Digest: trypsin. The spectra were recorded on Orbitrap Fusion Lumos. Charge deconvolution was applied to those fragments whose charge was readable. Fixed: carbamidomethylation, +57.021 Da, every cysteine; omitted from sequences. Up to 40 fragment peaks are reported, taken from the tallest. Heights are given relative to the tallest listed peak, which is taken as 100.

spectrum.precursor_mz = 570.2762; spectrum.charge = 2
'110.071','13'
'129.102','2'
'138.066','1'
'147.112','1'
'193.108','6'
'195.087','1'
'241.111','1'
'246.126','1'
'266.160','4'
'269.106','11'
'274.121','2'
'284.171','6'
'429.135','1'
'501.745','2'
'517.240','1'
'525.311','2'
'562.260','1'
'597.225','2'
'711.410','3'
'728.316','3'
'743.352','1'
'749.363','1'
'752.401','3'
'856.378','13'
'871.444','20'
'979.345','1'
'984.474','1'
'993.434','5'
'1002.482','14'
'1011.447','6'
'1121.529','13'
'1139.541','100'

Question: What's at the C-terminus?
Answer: Lysine (K)

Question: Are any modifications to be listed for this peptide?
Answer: No modification to report.

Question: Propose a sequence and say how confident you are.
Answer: HMCSVLQHK [near certain, 99%]

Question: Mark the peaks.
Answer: y(1) at 147.112; y(2) at 284.171; y(4) at 525.311; y(6) at 711.410; y(7) at 871.444; y(8) at 1002.482; y(8)^2 at 501.745; b(2) at 269.106; b(3) at 429.135; b(6) at 728.316; b(7) at 856.378; b(8) at 993.434; y(1)-18 at 129.102; y(2)-18 at 266.160; y(8)-18 at 984.474; b(5)-18 at 597.225; a(2) at 241.111; precursor at 1139.541; imm. H at 110.071

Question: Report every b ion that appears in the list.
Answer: b2, b3, b6, b7 and b8.

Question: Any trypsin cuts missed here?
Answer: None present.

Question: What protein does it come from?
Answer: Leucine-rich repeat flightless-interacting protein 2 (LRRFIP2, Q9Y608), residues 433 to 441.